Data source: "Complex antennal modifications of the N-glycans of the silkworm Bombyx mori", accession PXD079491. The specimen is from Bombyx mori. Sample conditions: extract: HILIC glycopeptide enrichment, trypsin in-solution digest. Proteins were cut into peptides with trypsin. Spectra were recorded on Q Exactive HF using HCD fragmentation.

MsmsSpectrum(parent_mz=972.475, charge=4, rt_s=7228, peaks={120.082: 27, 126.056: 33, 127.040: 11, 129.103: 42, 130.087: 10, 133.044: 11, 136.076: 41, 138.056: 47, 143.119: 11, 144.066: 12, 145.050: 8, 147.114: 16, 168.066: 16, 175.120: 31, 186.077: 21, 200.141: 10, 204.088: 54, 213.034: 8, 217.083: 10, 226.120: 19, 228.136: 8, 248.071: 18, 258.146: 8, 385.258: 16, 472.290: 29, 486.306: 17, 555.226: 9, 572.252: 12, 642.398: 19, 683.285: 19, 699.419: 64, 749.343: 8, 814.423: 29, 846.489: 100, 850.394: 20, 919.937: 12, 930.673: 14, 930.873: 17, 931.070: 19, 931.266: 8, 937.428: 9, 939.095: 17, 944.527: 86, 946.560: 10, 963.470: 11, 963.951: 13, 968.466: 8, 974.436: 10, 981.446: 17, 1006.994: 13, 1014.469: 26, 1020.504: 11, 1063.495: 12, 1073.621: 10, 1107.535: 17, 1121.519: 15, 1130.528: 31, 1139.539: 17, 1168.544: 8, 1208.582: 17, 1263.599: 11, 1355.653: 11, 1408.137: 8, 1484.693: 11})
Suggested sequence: SC(cam)PQVQAPEHSHHQLHDASLPPAC(cam)EQVFGGISPLR
P(correct): 90%
Molecular formula: C167H256N52O52S2
Intensity explained: 44%
Bonds covered: 12 of 34
What each peak is: 175.120 is y1 | 385.258 is y3 | 472.290 is y4 | 642.398 is y6 | 699.419 is y7 | 846.489 is y8 | 1073.621 is y10 | 814.423 is y15^2+ | 248.071 is b2 | 572.252 is b5 | 937.428 is b16^2+ | 1130.528 is b20^2+ | 981.446 is b26^3+ | 1014.469 is b27^3+ | 1063.495 is b28^3+ | 228.136 is y4-17^2+ | 555.226 is b5-17 | 683.285 is b6-17 | 850.394 is b8-18 | 1121.519 is b20-18^2+ | 226.120 is int(PQ) | 258.146 is int(GIS) | 120.082 is imm. F | 133.044 is imm. C(cam)